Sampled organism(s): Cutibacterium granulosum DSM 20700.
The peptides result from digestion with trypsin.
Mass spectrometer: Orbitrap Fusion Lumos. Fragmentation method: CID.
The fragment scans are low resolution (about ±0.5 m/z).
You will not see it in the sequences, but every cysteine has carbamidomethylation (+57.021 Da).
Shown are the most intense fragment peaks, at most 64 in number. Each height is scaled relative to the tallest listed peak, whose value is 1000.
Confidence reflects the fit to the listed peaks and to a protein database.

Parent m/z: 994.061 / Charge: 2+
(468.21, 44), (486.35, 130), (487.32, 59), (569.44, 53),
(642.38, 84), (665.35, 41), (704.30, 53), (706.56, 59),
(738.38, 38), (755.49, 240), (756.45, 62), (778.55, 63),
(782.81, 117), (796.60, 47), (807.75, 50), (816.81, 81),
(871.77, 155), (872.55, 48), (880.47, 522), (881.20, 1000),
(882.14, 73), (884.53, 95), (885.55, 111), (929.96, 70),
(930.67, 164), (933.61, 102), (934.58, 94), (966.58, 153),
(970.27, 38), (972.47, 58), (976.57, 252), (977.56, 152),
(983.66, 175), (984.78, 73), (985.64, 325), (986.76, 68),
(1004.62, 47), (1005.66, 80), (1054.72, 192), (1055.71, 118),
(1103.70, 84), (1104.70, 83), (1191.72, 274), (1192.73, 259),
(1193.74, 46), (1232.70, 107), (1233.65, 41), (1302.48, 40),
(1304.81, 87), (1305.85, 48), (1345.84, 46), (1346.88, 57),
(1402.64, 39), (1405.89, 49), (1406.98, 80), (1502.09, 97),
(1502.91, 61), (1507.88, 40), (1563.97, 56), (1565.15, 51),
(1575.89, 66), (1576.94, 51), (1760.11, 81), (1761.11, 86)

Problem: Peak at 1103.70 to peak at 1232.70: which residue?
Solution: Spacing 129.00 -> glutamate (E), residue mass 129.04.

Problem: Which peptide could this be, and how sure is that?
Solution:
1) NIPVGTTIHAVELRPGGGAK, very high

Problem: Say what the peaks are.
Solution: {"880.47": "y18 2+", "1191.72": "y12", "1192.73": "y12 13C", "755.49": "y8", "1054.72": "y11", "983.66": "y10", "871.77": "y18-H2O 2+", "966.58": "y10-NH3", "486.35": "y6", "1055.71": "y11 13C", "782.81": "y16 2+", "885.55": "b18 2+", "1232.70": "b12", "933.61": "b9", "884.53": "y9", "1304.81": "y13", "1761.11": "y18 13C", "1103.70": "b11", "642.38": "y7", "1760.11": "y18", "984.78": "y10 13C", "778.55": "b8-H2O", "756.45": "y8 13C", "1563.97": "y16", "1565.15": "y16 13C", "1405.89": "y14", "1305.85": "y13 13C", "796.60": "b8", "1004.62": "b10", "1345.84": "b13", "665.35": "b7-H2O", "1233.65": "b12 13C"}

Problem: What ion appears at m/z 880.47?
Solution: The ion at m/z 880.47 is y18 2+, corresponding to the last 18 residues (PVGTTIHAVELRPGGGAK), charge 2+.

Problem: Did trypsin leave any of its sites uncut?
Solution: None were missed.